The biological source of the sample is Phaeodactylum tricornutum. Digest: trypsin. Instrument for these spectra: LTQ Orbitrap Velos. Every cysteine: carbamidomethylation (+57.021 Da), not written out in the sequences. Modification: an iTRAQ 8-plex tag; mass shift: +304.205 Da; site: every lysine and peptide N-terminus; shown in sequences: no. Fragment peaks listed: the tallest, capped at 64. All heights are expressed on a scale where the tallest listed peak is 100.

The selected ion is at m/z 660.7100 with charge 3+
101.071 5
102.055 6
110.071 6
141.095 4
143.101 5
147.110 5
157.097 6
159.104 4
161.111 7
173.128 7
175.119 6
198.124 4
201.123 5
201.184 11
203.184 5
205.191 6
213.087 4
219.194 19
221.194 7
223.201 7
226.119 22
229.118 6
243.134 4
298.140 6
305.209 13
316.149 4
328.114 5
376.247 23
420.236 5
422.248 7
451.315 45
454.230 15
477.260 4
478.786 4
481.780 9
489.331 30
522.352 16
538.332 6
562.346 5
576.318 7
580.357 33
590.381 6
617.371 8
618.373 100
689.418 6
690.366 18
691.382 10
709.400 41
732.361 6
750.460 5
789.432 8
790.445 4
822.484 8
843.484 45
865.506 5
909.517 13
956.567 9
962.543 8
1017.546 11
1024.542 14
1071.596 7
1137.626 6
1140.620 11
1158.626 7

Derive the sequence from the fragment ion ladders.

The precursor at m/z 660.7100 with charge 3+ has a neutral mass of 1979.108 Da.

Starting from water plus a proton (19.018), the y series reads from the C-terminus:
y1 451.315: +432.297 = K(+304.21)
y2 580.357: +129.042 = E
y3 709.400: +129.043 = E
y4 822.484: +113.084 = L/I
y5 909.517: +87.033 = S
y6 1024.542: +115.025 = D
y7 1137.626: +113.084 = L/I
MH+ minus the last y ion: 842.49 = a gap (residues unknown)

Reading from the N-terminal end, the b series starts at a proton (1.007):
b1 376.247: +375.240 = A with the terminal +304.21
b2 489.331: +113.084 = L/I
b3 618.373: +129.042 = E
b5 843.484: +225.111 = tentatively P + Q, order unknown
b6 956.567: +113.083 = L/I
b7 1071.596: +115.029 = D
b8 1158.626: +87.030 = S

These steps get as far as ALE[225.111]LDSLEEK, leaving the gaps open. Each L may be isoleucine.

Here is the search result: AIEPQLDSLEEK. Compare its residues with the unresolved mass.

Gap 225.111 -> PQ (225.111)
Whole peptide: calculated 1979.104 Da, measured 1979.108.

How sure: firm
Ions assigned:
b3: 618.373
b5: 843.484
y1: 451.315
y3: 709.400
y2: 580.357
b2: 489.331
b1: 376.247
int PQ: 226.119
int PQLD: 454.230
y6: 1024.542
y5: 909.517
tag ion: 305.209
b8-H2O: 1140.620
b6: 956.567
y4: 822.484
b7: 1071.596
b8: 1158.626
int SL-CO: 173.128
immonium E: 102.055
a3: 590.381
int LD: 229.118
y7: 1137.626
int LDS-H2O: 298.140
int SL: 201.123
y2-H2O: 562.346
immonium Q: 101.071
int IE: 243.134
int PQ-CO: 198.124
int LDS: 316.149